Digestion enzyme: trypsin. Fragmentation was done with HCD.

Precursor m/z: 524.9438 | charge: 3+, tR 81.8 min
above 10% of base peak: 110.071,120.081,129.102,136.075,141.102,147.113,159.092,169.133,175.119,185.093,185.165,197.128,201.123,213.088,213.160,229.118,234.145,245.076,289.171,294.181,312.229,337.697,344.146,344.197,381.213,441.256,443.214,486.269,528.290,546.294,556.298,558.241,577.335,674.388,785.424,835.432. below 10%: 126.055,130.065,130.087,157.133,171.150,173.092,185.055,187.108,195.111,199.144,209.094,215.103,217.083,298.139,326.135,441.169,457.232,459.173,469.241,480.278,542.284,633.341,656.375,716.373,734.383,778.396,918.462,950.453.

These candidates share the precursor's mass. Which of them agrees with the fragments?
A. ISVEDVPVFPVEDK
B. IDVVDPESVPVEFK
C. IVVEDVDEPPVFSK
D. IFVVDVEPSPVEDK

Option C: IVVEDVDEPPVFSK.

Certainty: high, 99%
Identified fragments:
120.08	imm(F)
129.10	y1-H2O
130.09	y1-NH3
147.11	y1
169.13	internal PV-CO
171.15	internal VV-CO
185.17	a2
187.11	internal DV-CO
195.11	internal PP
197.13	internal PV
199.14	internal VV
201.12	internal VE-CO
213.16	b2
215.10	internal DV
217.08	internal ED-CO
229.12	internal VE
234.15	y2
245.08	internal ED
289.17	y5++
294.18	internal PPV
312.23	b3
326.14	internal VED-H2O
337.70	y6++
344.15	internal VED
344.20	internal PVF
381.21	y3
443.21	internal VVED
459.17	internal EDVD
480.28	y4
556.30	b5
577.34	y5
656.38	y6-H2O
674.39	y6
785.42	y7-H2O
918.46	y8